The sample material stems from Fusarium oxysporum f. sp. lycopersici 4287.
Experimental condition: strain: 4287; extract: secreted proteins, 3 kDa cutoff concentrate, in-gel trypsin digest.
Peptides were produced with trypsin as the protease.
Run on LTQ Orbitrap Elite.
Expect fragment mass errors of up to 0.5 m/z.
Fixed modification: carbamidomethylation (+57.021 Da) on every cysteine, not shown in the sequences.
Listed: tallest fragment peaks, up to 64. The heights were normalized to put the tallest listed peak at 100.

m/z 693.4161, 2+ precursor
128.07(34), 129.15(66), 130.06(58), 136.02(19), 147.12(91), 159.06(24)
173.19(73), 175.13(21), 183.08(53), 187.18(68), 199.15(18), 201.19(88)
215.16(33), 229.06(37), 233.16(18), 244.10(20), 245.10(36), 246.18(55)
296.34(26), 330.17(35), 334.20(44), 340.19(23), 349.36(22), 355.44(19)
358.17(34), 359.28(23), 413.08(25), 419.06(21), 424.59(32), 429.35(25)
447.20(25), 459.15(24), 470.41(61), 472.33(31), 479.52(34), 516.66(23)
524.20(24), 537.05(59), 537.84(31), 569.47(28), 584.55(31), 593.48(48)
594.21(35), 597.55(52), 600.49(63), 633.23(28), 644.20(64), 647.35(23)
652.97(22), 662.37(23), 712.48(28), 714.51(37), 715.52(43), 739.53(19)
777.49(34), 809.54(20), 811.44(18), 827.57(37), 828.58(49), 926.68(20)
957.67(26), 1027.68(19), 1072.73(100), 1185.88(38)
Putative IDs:
  VTLDEIDKLLVK | very high
Molecular formula: C63H112N14O20 | Theoretical neutral mass: 1384.8177 Da | Intensity explained: 46% | From protein: mannan endo-1,4-beta-mannosidase (FOXG_14629, A0A0J9VYV8) | Position in protein: 91-102 | Species: Fusarium oxysporum | Observed mass: 1384.818 Da | Order not shown by the fragments: none
Annotated peaks:
128.07(34) = ?, 129.15(66) = y1-H2O, 130.06(58) = ?, 136.02(19) = ?, 147.12(91) = y1, 159.06(24) = ?
173.19(73) = a2, 175.13(21) = ?, 183.08(53) = b2-H2O, 187.18(68) = ?, 199.15(18) = ?, 201.19(88) = b2
215.16(33) = ?, 229.06(37) = ?, 233.16(18) = ?, 244.10(20) = ?, 245.10(36) = ?, 246.18(55) = y2
296.34(26) = b3-H2O, 330.17(35) = ?, 334.20(44) = ?, 340.19(23) = ?, 349.36(22) = y6-H2O²⁺, 355.44(19) = ?
358.17(34) = ?, 359.28(23) = y3, 413.08(25) = ?, 419.06(21) = ?, 424.59(32) = ?, 429.35(25) = b4
447.20(25) = ?, 459.15(24) = ?, 470.41(61) = ?, 472.33(31) = y4, 479.52(34) = y8²⁺, 516.66(23) = ?
524.20(24) = ?, 537.05(59) = y9²⁺, 537.84(31) = ?, 569.47(28) = ?, 584.55(31) = ?, 593.48(48) = y10²⁺
594.21(35) = ?, 597.55(52) = ?, 600.49(63) = y5, 633.23(28) = ?, 644.20(64) = y11²⁺, 647.35(23) = ?
652.97(22) = ?, 662.37(23) = ?, 712.48(28) = ?, 714.51(37) = ?, 715.52(43) = y6, 739.53(19) = ?
777.49(34) = ?, 809.54(20) = ?, 811.44(18) = ?, 827.57(37) = ?, 828.58(49) = y7, 926.68(20) = ?
957.67(26) = y8, 1027.68(19) = b9, 1072.73(100) = y9, 1185.88(38) = y10